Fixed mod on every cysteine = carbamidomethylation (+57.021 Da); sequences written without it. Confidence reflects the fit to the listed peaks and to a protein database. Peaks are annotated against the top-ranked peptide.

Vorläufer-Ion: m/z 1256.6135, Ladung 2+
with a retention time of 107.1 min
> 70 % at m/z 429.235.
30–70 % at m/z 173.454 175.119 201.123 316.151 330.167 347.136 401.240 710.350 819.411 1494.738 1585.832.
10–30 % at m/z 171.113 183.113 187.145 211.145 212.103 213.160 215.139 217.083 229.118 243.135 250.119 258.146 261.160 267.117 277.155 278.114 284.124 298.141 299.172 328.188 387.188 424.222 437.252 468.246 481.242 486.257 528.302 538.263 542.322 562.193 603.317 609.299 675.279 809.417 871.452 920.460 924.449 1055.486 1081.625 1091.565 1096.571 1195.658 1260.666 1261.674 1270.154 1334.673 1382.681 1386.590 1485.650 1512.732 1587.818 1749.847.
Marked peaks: 183.113 [b2-H2O] | 201.123 [b2] | 298.141 [b3-H2O] | 316.151 [b3] | 328.188 [int DIV] | 330.167 [int TDI] | 387.188 [int IGTD] | 401.240 [a4] | 424.222 [y3] | 429.235 [b4] | 481.242 [y4] | 528.302 [b5] | 538.263 [y5] | 609.299 [y6] | 710.350 [y7] | 809.417 [y8] | 924.449 [y9] | 1055.486 [y10] | 1386.590 [y13] | 1485.650 [y14]
Putative peptide: VTDIVIGTDLVESDMDVTAGGNYK (prob. 99%)
Modified residues: none
Chemical formula: C107H174N26O41S
Monoisotopic mass: 2511.2051 Da
Precursor error: +2.9 ppm
Cleavages seen: 14 of 23
Source protein: adenosylhomocysteine nucleosidase (mtnN, D5RA59)
Stretches of unproven order: V1-T2, I6-L10, E12-D14, N22-K24

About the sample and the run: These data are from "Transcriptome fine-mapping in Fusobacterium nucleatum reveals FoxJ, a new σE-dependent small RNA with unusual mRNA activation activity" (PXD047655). Organism: Fusobacterium nucleatum subsp. nucleatum ATCC 23726. Sample conditions: strain: ATCC 23726; material: cells; genome: NZ_CP028109.1. The proteins underwent trypsin digestion. Instrument and fragmentation method: Orbitrap Fusion, HCD.